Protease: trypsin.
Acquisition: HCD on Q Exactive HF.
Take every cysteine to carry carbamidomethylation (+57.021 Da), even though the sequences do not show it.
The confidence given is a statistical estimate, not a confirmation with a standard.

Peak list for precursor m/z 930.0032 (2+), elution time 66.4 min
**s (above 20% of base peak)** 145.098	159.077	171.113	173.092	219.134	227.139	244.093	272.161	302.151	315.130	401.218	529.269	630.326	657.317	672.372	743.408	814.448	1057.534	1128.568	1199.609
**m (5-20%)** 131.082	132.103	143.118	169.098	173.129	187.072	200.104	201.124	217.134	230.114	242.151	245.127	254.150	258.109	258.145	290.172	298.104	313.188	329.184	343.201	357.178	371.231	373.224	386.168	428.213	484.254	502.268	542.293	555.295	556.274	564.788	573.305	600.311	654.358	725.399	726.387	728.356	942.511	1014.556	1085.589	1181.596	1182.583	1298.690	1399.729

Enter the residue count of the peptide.
Length: 19 residues.

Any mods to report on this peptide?
None.

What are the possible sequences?
TAVPFGVTQLAQDAAVASL (99%)

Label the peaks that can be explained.
y(1) (132.103), a(2) (145.098), b(2) (173.092), y(2)-H2O (201.124), y(2) (219.134), internal-AAV (242.151), b(3)-H2O (254.150), internal-DAA (258.109), internal-GVT (258.145), b(3) (272.161), y(3) (290.172), internal-PFG (302.151), internal-QLA (313.188), internal-AQD (315.130), internal-VTQ (329.184), internal-TQL (343.201), internal-DAAV (357.178), y(4)-H2O (371.231), internal-AQDA (386.168), internal-VPFG (401.218), internal-LAQD (428.213), internal-PFGVT (502.268), b(6)-H2O (555.295), b(6) (573.305), internal-PFGVTQ (630.326), b(7)-H2O (654.358), b(7) (672.372), b(10) (1014.556), b(11) (1085.589), b(14) (1399.729)